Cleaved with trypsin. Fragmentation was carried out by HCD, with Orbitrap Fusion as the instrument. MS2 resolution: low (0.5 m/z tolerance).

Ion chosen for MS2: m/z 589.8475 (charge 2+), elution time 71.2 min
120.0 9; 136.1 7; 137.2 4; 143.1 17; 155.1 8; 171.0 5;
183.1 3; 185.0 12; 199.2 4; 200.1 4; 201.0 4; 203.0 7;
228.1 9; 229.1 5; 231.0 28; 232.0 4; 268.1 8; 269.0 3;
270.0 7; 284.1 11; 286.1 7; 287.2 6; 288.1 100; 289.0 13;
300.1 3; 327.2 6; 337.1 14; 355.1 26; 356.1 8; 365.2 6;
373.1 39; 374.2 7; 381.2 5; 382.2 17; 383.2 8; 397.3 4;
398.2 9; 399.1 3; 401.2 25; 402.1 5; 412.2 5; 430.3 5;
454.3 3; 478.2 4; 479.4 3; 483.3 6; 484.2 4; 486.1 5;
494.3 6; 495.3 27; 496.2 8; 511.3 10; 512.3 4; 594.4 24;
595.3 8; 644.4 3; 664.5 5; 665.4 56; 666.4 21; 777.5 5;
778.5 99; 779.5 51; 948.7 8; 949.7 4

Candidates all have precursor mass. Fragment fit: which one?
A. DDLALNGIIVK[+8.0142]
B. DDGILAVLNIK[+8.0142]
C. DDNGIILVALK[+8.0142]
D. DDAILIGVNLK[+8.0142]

Candidate B, DDGILAVLNIK[+8.0142]. The counts of b and y ions that match are 5 for A, 11 for B, 7 for C and 7 for D.

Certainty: 0.99
Marked peaks: y1 155.1 | a2 203.0 | b2 231.0 | y2 268.1 | b3-H2O 270.0 | b3 288.1 | y3-NH3 365.2 | a4 373.1 | y3 382.2 | b4 401.2 | b4+i 402.1 | y4-NH3 478.2 | y4 495.3 | y5 594.4 | y5+i 595.3 | y6 665.4 | y6+i 666.4 | y7 778.5 | y7+i 779.5 | y9 948.7 | y9+i 949.7